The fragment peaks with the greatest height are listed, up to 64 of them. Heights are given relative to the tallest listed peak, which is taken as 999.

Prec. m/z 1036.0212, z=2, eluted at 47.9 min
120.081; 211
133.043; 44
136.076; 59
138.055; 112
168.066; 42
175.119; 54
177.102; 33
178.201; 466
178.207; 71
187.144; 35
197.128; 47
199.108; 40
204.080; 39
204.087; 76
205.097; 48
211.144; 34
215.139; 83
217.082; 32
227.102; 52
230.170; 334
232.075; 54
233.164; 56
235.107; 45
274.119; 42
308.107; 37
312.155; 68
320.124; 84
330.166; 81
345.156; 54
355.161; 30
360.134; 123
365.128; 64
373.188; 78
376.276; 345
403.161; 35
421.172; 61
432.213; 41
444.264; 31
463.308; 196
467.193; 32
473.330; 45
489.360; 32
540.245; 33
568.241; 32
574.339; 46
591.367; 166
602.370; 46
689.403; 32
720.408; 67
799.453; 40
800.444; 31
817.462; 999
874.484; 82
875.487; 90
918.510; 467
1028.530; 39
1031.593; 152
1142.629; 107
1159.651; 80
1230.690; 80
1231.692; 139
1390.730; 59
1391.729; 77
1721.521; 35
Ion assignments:
376.276: y1 +K(tmt)
463.308: y2 +S
591.367: y3 +Q
720.408: y4 +E
817.462: y5 +P
918.510: y6 +T
1031.593: y7 +I
1159.651: y8 +Q
1230.690: y9 +A
1390.730: y10 +C(cam)
215.139: b2 +LT
330.166: b3 +D
574.339: y3-NH3
799.453: y5-H2O
1142.629: y8-NH3
197.128: b2-H2O
312.155: b3-H2O
187.144: a2
177.102: int(FG-CO)
199.108: int(TP)
204.080: int(C(cam)A-CO)
205.097: int(FG)
217.082: int(TD)
227.102: int(PE)
232.075: int(C(cam)A)
308.107: int(FC(cam))
320.124: int(DFG)
355.161: int(PEQ)
360.134: int(C(cam)AQ)
365.128: int(GFC(cam))
421.172: int(TDFG)
467.193: int(DFGF)
120.081: imm(F)
133.043: imm(C(cam))
230.170: intact tag
1391.729: y10 M+1
Putative peptide: LTDFGFC(cam)AQITPEQSK(tmt)
Estimated confidence: 0.99
Formula: C89[13C]4H144N21[15N]O29S
Precursor mass error: -0.8 ppm
Intensity explained: 70%
Bond coverage: 12 of 15
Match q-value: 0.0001
Neutral mass: 2070.028 Da
Residues whose order the peaks leave open: L1-T2, F4-F6

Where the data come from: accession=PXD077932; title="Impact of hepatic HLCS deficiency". The analysed material came from Mus musculus. Conditions of this sample: run type: fraction series; material: liver; genotype: Hlcs floxed; time: 24 h fasted; tmt mix: eGFP-injected control and iCre-injected Hlcs liver knockout; fraction: 1. Proteolytic enzyme: trypsin. Which instrument and fragmentation? Orbitrap Fusion Lumos and HCD.